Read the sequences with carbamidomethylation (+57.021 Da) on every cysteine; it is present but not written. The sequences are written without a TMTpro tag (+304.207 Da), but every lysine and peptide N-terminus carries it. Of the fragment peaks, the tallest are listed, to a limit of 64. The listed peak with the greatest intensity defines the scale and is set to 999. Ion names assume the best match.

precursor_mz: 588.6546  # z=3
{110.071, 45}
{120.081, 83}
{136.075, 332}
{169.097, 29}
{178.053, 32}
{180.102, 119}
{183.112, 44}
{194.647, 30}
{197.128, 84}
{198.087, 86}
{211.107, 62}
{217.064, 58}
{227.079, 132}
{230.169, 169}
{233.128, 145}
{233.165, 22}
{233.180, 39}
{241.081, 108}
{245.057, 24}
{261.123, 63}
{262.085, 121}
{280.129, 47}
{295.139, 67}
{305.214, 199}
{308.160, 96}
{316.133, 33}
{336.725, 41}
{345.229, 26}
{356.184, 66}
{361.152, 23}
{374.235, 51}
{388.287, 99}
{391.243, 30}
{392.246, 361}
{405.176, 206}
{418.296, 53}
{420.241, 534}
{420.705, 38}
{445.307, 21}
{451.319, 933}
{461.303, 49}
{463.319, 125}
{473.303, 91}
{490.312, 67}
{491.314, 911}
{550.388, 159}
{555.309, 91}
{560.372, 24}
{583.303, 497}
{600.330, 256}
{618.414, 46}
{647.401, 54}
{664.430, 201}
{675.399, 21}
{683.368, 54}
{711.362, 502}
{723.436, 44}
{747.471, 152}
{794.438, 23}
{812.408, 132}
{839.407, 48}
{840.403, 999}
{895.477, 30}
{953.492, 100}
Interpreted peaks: imm Y 136.08, internal-M[Oxidation]N 262.09, whole tag 305.21, internal-M[Oxidation]NV 361.15, a1 392.25, b1 420.24, y1 451.32, y2 550.39, a2 555.31, b2 583.30, y3-17 647.40, y3 664.43, a3 683.37, b3 711.36, y4-64 747.47, y4-17 794.44, a4 812.41, b4 840.40, b5 953.49
Sequence: DYQELM[Oxidation]NVK
Estimated confidence: 99%
PTMs: oxidation on M6 | Molecular formula: C65[13C]14H128N14[15N]4O24S | Matched intensity: 58% | Bonds covered: 8 of 8 | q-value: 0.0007

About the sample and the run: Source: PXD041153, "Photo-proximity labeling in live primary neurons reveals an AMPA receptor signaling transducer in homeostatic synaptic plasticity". Taxonomy: Rattus norvegicus. Photo-proximity labeling with antibody-conjugated flavin photocatalysts was used in live primary rat neurons to biotinylate and recover proteins near the GluA1 subunit of AMPA receptors. Enriched proteins were quantified by TMT multiplexed proteomics to find interactors, leading to a calcium sensor involved in homeostatic plasticity. Conditions of this sample: material: primary neurons. Digestion enzyme: trypsin. Spectra were acquired on Orbitrap Exploris 480. Fragment peaks have been charge-reduced to 1+ wherever their charge could be determined.